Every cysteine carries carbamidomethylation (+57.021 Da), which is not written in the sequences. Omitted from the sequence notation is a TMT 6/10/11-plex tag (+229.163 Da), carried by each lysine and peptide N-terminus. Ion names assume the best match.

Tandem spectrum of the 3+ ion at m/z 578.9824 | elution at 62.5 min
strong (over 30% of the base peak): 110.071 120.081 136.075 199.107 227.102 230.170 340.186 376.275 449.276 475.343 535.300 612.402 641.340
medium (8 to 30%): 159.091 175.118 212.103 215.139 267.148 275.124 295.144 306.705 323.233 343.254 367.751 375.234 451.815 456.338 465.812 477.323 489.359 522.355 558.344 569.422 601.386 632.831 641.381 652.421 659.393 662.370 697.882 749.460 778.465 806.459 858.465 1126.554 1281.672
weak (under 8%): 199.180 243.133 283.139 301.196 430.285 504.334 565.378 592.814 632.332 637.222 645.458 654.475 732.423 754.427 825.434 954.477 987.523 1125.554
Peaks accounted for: y1 +K = 376.28, y2 +I = 489.36, y3 +Y = 652.42, b4 = 662.37, b5 +Y = 825.43, b6 +E = 954.48, immonium F = 120.08, immonium Y = 136.08, cleaved tag = 230.17
Likeliest peptide: VFADYEEYIK
Reliability: confident
Mods: only the fixed ones; Molecular formula: C77[13C]8H125N13[15N]2O23; Monoisotopic mass: 1733.9282 Da; Precursor mass error: -1.6 ppm; Share of listed intensity explained: 22%; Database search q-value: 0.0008; Source protein: Glycogen phosphorylase, muscle form (Pygm, Q9WUB3); Residues: 774-783; Measured neutral mass: 1733.925 Da; Residues whose order the peaks leave open: V1-D4

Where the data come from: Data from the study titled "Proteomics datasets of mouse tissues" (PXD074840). The sample comes from Mus musculus. Sample details: strain: C57BL/6N; sex: male and female mixed in TMT set. Digested with trypsin. For these measurements the instrument was Orbitrap Exploris 240 and fragmentation was done by HCD.